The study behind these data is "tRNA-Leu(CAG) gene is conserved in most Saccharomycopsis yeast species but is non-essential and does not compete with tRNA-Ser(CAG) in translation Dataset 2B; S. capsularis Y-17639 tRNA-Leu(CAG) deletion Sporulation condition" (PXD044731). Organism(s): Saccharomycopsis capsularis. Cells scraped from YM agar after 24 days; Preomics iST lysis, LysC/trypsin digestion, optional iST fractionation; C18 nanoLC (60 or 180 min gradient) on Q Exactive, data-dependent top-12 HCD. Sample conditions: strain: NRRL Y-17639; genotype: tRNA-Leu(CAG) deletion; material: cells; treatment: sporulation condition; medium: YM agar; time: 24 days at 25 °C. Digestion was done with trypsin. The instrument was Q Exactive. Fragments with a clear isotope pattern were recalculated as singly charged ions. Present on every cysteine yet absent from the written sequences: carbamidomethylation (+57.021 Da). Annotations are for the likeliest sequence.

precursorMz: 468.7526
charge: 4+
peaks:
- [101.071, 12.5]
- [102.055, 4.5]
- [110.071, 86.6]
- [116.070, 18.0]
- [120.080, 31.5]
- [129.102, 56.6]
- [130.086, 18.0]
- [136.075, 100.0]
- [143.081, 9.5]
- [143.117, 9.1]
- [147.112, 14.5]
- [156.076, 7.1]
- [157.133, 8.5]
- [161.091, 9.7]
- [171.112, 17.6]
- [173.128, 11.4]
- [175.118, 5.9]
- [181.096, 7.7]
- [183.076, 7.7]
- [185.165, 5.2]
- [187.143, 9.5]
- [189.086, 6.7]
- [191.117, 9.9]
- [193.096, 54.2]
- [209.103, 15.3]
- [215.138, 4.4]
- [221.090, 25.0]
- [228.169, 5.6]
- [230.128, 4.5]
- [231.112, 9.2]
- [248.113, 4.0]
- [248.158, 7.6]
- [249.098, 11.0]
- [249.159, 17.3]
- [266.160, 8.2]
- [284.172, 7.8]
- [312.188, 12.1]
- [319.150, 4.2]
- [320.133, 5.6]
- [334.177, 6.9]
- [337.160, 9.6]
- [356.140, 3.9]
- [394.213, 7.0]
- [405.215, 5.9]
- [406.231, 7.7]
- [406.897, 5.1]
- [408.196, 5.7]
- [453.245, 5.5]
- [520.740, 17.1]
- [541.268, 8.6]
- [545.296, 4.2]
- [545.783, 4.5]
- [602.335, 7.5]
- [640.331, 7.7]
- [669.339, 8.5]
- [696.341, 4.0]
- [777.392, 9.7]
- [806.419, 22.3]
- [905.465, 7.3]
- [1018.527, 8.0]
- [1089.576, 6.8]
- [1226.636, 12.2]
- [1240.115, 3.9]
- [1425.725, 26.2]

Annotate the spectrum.
147.112 [y(1)]; 284.172 [y(2)]; 541.268 [y(4)]; 181.096 [y(4)+++]; 640.331 [y(5)]; 777.392 [y(6)]; 905.465 [y(7)]; 1018.527 [y(8)]; 1089.576 [y(9)]; 545.296 [y(9)++]; 1226.636 [y(10)]; 1425.725 [y(12)]; 171.112 [b(2)]; 334.177 [b(3)]; 129.102 [y(1)-H2O]; 130.086 [y(1)-NH3]; 266.160 [y(2)-H2O]; 669.339 [y(11)-NH3++]; 143.117 [a(2)]; 193.096 [internal-GY-CO]; 209.103 [internal-HA]; 221.090 [internal-GY]; 337.160 [internal-AQH]; 405.215 [internal-GYIA]; 408.196 [internal-AQHA]; 101.071 [imm. Q]; 102.055 [imm. E]; 110.071 [imm. H]; 136.075 [imm. Y]

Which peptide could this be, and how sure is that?
IGYIAQHALQHVEQHK
How sure: 99%

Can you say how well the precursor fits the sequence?
That is an error of +0.6 ppm, since the calculated m/z is 468.7523.

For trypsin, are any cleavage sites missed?
The peptide contains none.